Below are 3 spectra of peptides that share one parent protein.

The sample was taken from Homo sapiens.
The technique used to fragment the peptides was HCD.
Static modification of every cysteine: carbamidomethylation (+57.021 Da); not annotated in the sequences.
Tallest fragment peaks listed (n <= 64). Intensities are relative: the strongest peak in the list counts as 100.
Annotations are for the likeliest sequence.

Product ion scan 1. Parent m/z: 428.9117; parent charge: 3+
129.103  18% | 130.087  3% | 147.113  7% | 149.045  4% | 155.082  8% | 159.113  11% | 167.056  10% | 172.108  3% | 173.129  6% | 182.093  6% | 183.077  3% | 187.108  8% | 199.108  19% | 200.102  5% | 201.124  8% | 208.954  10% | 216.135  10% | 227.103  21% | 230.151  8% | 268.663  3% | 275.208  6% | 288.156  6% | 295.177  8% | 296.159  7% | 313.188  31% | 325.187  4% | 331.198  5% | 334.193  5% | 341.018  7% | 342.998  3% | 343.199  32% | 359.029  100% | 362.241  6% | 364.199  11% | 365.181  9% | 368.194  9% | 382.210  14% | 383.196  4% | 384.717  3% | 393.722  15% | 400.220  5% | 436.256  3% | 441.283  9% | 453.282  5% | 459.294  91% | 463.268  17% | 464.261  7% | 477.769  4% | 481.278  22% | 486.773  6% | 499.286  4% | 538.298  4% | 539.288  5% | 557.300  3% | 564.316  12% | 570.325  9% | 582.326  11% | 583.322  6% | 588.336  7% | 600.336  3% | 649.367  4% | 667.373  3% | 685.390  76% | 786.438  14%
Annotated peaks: 147.113 y1 +K; 275.208 y2 +K; 362.241 y3 +S; 459.294 y4 +P; 230.151 y4^2; 588.336 y5 +E; 685.390 y6 +P; 343.199 y6^2; 786.438 y7 +T; 393.722 y7^2; 486.773 y9^2 +SV; 200.102 b2 +QA; 313.188 b3 +L; 400.220 b4 +S; 499.286 b5 +V; 600.336 b6 +T; 129.103 y1-H2O; 130.087 y1-NH3; 441.283 y4-H2O; 570.325 y5-H2O; 667.373 y6-H2O; 334.193 y6-H2O^2; 384.717 y7-H2O^2; 477.769 y9-H2O^2; 182.093 b2-H2O; 183.077 b2-NH3; 295.177 b3-H2O; 296.159 b3-NH3; 382.210 b4-H2O; 383.196 b4-NH3; 481.278 b5-H2O; 582.326 b6-H2O; 172.108 a2; 159.113 SV-CO internal; 173.129 LS-CO internal; 187.108 SV internal; 199.108 TP internal; 201.124 LS internal; 216.135 SK internal; 227.103 PE internal; 288.156 SVT internal; 539.288 PEPSK internal
Matches:
- QALSVTPEPSKK | firm, 99%

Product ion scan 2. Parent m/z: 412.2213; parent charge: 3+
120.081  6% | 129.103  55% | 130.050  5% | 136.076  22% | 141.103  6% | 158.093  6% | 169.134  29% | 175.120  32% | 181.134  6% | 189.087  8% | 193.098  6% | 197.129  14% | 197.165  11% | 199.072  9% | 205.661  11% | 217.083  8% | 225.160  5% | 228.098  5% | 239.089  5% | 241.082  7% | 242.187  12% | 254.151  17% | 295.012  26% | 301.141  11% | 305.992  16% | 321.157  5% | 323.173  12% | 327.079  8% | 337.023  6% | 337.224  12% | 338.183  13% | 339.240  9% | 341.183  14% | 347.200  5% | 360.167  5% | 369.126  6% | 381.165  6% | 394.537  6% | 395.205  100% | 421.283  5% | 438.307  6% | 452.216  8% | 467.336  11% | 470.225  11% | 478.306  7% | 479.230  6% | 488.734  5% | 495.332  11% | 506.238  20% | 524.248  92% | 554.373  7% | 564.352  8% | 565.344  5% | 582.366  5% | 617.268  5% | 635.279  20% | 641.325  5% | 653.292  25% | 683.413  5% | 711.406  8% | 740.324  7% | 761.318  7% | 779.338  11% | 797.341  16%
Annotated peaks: 175.120 y1 +R; 338.183 y2 +Y; 395.205 y3 +G; 524.248 y4 +E; 653.292 y5 +E; 740.324 y6 +S; 797.341 y7 +G; 242.187 b2 +KI; 339.240 b3 +P; 438.307 b4 +V; 495.332 b5 +G; 582.366 b6 +S; 711.406 b7 +E; 158.093 y1-NH3; 321.157 y2-NH3; 506.238 y4-H2O; 635.279 y5-H2O; 779.338 y7-H2O; 225.160 b2-NH3; 421.283 b4-NH3; 478.306 b5-NH3; 564.352 b6-H2O; 347.200 b7-H2O^2; 467.336 a5; 683.413 a7; 169.134 PV-CO internal; 189.087 SE-CO internal; 197.129 PV internal; 199.072 SE-H2O internal; 217.083 SE internal; 254.151 PVG internal; 341.183 PVGS internal; 470.225 PVGSE internal; 136.076 Imm-Y
Matches:
- KIPVGSEEGYR | firm, 99%

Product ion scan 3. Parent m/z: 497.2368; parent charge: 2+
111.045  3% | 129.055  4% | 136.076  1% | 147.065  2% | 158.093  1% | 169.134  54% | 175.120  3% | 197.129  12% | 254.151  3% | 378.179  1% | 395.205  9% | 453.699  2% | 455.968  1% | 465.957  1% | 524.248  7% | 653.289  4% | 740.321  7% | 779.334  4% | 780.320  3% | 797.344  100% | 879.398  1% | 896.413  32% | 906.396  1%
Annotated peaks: 175.120 y1 +R; 395.205 y3 +GY; 524.248 y4 +E; 653.289 y5 +E; 740.321 y6 +S; 797.344 y7 +G; 896.413 y8 +V; 197.129 b2 +PV; 254.151 b3 +G; 158.093 y1-NH3; 378.179 y3-NH3; 779.334 y7-H2O; 780.320 y7-NH3; 169.134 a2; 136.076 Imm-Y
Matches:
- PVGSEEGYR | firm, 99%

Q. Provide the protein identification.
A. Cobalamin binding intrinsic factor (CBLIF, P27352).

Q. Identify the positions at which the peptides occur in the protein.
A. KIPVGSEEGYR (186-196), PVGSEEGYR (188-196), QALSVTPEPSKK (231-242).

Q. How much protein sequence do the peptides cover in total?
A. Together they cover 23 out of 417 residues (6%).